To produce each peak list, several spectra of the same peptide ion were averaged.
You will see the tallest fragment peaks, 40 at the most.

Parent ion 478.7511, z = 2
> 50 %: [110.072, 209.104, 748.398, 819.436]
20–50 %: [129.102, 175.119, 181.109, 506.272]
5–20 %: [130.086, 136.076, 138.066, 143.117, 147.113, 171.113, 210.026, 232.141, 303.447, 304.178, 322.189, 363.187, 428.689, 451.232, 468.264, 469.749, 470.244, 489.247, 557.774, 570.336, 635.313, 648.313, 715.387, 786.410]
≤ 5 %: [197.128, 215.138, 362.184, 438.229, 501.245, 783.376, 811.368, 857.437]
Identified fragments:
- 175.12: y1 +R
- 506.27: y4 +PAY
- 635.31: y5 +D(me)
- 748.40: y6 +I
- 819.44: y7 +A
- 209.10: b2 +HA
- 322.19: b3 +I
- 451.23: b4 +D(me)
- 489.25: y4-NH3
- 304.18: b3-H2O
- 181.11: a2
- 469.75: prec-H2O++
- 110.07: imm(H)
- 136.08: imm(Y)
- 470.24: prec-H2O++ isotope
Best candidate: HAID(me)PAYR
Est. probability: 99%
Not ruled out: -
Modifications: methylation on D4; Molecular formula: C43H65N13O12; Bonds covered: 5 of 7; Order not fixed by the main ion series: P5-Y7

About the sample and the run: Biological source: Escherichia coli. Acquired with HCD fragmentation.